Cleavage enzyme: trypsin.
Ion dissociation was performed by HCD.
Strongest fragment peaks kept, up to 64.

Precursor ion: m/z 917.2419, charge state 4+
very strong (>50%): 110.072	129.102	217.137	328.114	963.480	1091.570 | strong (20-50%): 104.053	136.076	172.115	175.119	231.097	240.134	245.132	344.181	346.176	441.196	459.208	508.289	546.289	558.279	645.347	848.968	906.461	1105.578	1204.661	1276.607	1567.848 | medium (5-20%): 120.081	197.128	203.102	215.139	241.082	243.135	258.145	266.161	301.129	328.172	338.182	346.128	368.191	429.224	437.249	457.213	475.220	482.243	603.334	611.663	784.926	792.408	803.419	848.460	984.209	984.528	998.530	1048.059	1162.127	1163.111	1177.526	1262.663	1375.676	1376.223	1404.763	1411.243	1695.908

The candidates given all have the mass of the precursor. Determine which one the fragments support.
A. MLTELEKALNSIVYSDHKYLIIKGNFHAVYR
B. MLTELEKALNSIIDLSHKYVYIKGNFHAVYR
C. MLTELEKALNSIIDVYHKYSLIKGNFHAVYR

C, which is MLTELEKALNSIIDVYHKYSLIKGNFHAVYR. The b and y ions that match come to 18 for A, 19 for B and 25 for C.

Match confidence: 0.99
Fragment assignments: 104.053 = immonium M | 110.072 = immonium H | 120.081 = immonium F | 136.076 = immonium Y | 175.119 = y1 | 197.128 = LT-H2O internal | 203.102 = TE-CO internal | 215.139 = LT internal | 217.137 = a2 | 231.097 = TE internal | 240.134 = EK-H2O internal | 243.135 = EL internal | 245.132 = b2 | 258.145 = EK internal | 266.161 = HK internal | 301.129 = YH internal | 328.172 = b3-H2O | 338.182 = y2 | 344.181 = LTE internal | 346.176 = b3 | 429.224 = YHK internal | 437.249 = y3 | 457.213 = b4-H2O | 475.220 = b4 | 482.243 = y8 2+ | 508.289 = y4 | 546.289 = y9 2+ | 611.663 = y15 3+ | 645.347 = y5 | 792.408 = y6 | 848.460 = y14 2+ | 848.968 = y14 2+ isotope | 906.461 = y7 | 963.480 = y8 | 998.530 = y16 2+ | 1048.059 = y17 2+ | 1091.570 = y9 | 1105.578 = y18 2+ | 1162.127 = y19 2+ | 1204.661 = y10 | 1404.763 = y12 | 1411.243 = y24 2+ | 1567.848 = y13 | 1695.908 = y14